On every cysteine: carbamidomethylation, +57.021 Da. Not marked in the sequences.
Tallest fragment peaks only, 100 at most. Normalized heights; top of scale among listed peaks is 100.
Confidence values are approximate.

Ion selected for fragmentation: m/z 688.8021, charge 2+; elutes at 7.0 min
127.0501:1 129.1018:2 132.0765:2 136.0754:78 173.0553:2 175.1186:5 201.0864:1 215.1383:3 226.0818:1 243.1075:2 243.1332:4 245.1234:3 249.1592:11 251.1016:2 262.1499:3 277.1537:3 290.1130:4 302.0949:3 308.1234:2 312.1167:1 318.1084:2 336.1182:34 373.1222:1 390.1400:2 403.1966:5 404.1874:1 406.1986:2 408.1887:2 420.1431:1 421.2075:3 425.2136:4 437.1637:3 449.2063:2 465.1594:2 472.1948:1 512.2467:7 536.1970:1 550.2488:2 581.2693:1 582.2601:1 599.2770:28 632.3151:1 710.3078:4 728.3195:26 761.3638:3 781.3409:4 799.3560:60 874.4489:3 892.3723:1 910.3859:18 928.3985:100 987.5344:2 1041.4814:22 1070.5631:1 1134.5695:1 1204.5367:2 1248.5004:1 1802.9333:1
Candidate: GDYIEAESSYSR
Reliability: firm, 99%
Mods: none; Share of listed intensity explained: 89%; Backbone bonds with an ion: 10 of 11; Residues the ladder does not order: G1-D2
Explained peaks: 136.0754 (immonium Y) | 173.0553 (b2) | 175.1186 (y1) | 201.0864 (internal-EA) | 215.1383 (internal-IE-CO) | 243.1332 (internal-IE) | 245.1234 (y2-NH3) | 249.1592 (internal-YI-CO) | 251.1016 (internal-SY) | 262.1499 (y2) | 277.1537 (internal-YI) | 308.1234 (a3) | 318.1084 (b3-H2O) | 336.1182 (b3) | 406.1986 (internal-YIE) | 408.1887 (y3-NH3) | 421.2075 (a4) | 425.2136 (y3) | 449.2063 (b4) | 512.2467 (y4) | 581.2693 (y5-H2O) | 599.2770 (y5) | 710.3078 (y6-H2O) | 728.3195 (y6) | 781.3409 (y7-H2O) | 799.3560 (y7) | 910.3859 (y8-H2O) | 928.3985 (y8) | 1041.4814 (y9) | 1204.5367 (y10)

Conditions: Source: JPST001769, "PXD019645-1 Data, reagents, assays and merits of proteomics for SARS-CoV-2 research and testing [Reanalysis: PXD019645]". Protease: trypsin. The instrument used was Orbitrap Fusion Lumos.